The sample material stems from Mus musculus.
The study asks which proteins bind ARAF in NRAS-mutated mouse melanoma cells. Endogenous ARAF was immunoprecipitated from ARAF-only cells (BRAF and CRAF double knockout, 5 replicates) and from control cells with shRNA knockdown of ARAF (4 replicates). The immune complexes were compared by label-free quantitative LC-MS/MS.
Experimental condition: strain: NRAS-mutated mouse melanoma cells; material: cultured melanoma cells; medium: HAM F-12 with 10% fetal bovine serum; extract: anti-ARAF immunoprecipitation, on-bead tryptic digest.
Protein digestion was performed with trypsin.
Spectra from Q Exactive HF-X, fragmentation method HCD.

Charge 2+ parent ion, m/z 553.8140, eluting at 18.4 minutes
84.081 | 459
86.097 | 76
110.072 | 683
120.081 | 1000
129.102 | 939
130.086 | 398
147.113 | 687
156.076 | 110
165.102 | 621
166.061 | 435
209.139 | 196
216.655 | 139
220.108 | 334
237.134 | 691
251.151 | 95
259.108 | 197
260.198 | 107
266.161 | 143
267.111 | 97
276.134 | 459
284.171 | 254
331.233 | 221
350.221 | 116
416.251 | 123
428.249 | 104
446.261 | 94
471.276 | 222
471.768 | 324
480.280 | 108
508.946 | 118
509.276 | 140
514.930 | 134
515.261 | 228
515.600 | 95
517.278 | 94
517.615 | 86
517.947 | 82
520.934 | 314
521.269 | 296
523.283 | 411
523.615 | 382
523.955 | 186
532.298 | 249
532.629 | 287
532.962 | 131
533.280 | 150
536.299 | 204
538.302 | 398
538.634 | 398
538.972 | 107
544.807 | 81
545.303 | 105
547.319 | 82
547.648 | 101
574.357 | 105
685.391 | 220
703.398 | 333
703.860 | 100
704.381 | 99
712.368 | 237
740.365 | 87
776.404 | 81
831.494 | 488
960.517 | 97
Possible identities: {"FQKEKDALK": 0.99}
PTMs: none; Calculated mass: 1105.6132 Da; Mass error: +0.3 ppm; Explained intensity: 44%; Bonds covered: 8 of 8; Taxon: Mus musculus; Precursor neutral mass: 1105.613 Da
Marked peaks: y1 147.113, y2 260.198, y3 331.233, y4 446.261, y5 574.357, y6 703.398, y7 831.494, y7++ 416.251, y8++ 480.280, b2 276.134, b8 960.517, y1-H2O 129.102, y1-NH3 130.086, y4-H2O 428.249, y6-H2O 685.391, y8-H2O++ 471.276, y8-NH3++ 471.768, b2-NH3 259.108, b4-H2O 515.261, prec-H2O++ 544.807, prec-NH3++ 545.303, K-NH3 immonium 84.081, L/I immonium 86.097, F immonium 120.081